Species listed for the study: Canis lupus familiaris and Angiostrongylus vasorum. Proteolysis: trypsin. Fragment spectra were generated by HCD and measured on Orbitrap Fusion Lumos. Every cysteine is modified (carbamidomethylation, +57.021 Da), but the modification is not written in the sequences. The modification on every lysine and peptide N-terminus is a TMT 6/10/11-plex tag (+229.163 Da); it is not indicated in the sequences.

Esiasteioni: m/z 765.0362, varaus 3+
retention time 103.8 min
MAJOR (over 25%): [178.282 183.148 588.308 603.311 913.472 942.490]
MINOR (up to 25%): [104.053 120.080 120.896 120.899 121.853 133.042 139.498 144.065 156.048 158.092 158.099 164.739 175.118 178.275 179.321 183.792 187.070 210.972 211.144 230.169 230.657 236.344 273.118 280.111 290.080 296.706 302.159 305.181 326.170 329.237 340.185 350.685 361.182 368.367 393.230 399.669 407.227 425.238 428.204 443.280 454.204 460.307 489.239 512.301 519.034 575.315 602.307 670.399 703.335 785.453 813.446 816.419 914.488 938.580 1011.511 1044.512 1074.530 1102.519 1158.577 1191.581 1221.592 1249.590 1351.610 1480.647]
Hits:
* VNCPIECFMPLDVQADR | very high
Formula: C95[13C]4H158N25[15N]O30S3 | Precursor error: -1.6 ppm | Cleavages seen: 14 of 16 | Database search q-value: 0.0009 | Precursor neutral mass: 2292.087 Da | Cleavage: one end was not made by the enzyme | Order taken from the database: P4-I5, A15-D16
Peaks accounted for: imm. M at 104.053, imm. F at 120.080, imm. C(cam) at 133.042, y1-NH3+ at 158.092, y1+ at 175.118, PI-CO internal at 183.148, AD internal at 187.070, PI internal at 211.144, intact tag at 230.169, y2-NH3+ at 273.118, EC internal at 290.080, PLD internal at 326.170, b1+ at 329.237, PIE internal at 340.185, y3+ at 361.182, PLDV internal at 425.238, b2+ at 443.280, y4+ at 489.239, a3+ at 575.315, y5+ at 588.308, b3+ at 603.311, y6+ at 703.335, a5+ at 785.453, b5+ at 813.446, y7+ at 816.419, y8+ at 913.472, a6+ at 914.488, b6+ at 942.490, y9+ at 1044.512, a7+ at 1074.530, b7+ at 1102.519, y10+ at 1191.581, a8+ at 1221.592, b8+ at 1249.590, y11+ at 1351.610, y12+ at 1480.647